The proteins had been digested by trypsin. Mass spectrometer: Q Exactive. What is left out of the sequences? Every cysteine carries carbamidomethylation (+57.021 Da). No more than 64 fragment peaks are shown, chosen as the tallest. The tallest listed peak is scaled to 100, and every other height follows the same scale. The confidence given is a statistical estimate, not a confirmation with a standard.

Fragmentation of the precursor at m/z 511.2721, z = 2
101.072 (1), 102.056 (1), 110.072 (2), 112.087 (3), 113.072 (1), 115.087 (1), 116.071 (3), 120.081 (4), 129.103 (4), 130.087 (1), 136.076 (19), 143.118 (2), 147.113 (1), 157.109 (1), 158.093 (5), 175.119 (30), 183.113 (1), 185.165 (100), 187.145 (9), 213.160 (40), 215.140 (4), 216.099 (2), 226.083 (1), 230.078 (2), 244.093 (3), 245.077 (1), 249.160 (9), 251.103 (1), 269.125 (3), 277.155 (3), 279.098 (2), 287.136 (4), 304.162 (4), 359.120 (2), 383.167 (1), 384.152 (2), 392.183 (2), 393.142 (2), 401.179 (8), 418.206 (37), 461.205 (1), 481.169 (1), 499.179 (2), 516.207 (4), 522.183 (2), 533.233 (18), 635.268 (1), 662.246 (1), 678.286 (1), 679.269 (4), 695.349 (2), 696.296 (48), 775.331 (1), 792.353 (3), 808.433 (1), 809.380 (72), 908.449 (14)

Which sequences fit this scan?
VLIYDNER
Certainty: 0.98

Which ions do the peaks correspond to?
175.119: y1; 304.162: y2; 418.206: y3; 533.233: y4; 696.296: y5; 809.380: y6; 213.160: b2; 157.109: y1-H2O; 158.093: y1-NH3; 287.136: y2-NH3; 401.179: y3-NH3; 516.207: y4-NH3; 678.286: y5-H2O; 679.269: y5-NH3; 792.353: y6-NH3; 185.165: a2; 216.099: internal-NE-CO; 226.083: internal-NE-H2O; 230.078: internal-DN; 244.093: internal-NE; 249.160: internal-IY-CO; 251.103: internal-YD-CO; 277.155: internal-IY; 279.098: internal-YD; 359.120: internal-DNE; 392.183: internal-IYD; 393.142: internal-YDN; 522.183: internal-YDNE; 102.056: imm E; 112.087: imm R-NH3; 136.076: imm Y

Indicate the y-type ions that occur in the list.
y1, y2, y3, y4, y5 and y6.